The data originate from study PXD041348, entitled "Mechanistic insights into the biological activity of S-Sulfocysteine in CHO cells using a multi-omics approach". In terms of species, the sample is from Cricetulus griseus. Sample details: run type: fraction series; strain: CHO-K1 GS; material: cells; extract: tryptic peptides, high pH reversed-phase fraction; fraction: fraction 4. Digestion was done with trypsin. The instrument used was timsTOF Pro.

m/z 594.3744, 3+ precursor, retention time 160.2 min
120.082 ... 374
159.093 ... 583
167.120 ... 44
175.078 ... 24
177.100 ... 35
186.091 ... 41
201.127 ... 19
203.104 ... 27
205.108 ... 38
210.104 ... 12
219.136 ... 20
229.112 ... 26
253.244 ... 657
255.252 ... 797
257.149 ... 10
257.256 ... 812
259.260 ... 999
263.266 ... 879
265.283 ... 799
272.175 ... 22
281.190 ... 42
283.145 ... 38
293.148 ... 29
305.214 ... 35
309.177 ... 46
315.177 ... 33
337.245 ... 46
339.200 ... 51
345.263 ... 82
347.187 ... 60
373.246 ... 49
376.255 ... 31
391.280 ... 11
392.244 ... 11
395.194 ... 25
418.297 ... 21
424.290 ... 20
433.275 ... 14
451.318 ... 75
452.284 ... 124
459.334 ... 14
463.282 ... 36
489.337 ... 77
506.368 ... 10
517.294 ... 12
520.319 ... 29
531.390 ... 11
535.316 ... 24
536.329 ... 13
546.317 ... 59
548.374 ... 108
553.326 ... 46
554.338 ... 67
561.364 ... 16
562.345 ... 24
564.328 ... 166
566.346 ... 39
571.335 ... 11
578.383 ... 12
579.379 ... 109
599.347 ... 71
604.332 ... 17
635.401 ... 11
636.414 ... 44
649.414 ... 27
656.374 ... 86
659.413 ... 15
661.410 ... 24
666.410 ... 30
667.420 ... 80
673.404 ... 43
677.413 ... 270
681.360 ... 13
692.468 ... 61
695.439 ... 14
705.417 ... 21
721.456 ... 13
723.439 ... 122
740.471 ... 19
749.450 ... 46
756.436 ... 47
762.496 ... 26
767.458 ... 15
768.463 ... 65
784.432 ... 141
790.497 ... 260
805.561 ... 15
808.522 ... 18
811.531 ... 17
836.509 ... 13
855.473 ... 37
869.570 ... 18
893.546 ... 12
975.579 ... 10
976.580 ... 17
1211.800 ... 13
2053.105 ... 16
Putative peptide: [+304.2071]-SATLLWLIQK[+304.2071] 99%
Modifications: a TMTpro tag on the N-terminus and a TMTpro tag on K10 | Molecular formula: C72[13C]14H143N15[15N]4O20 | Mass error: -5.3 ppm | Backbone bonds with an ion: 9 of 9
Interpreted peaks:
m/z 159.09: imm W
m/z 305.21: intact tag
m/z 392.24: b1
m/z 451.32: y1
m/z 463.28: b2
m/z 536.33: a3
m/z 546.32: b3-H2O
m/z 561.36: y2-H2O
m/z 562.35: y2-NH3
m/z 564.33: b3
m/z 579.38: y2
m/z 649.41: a4
m/z 659.41: b4-H2O
m/z 677.41: b4
m/z 692.47: y3
m/z 695.44: y9++
m/z 790.50: b5
m/z 976.58: b6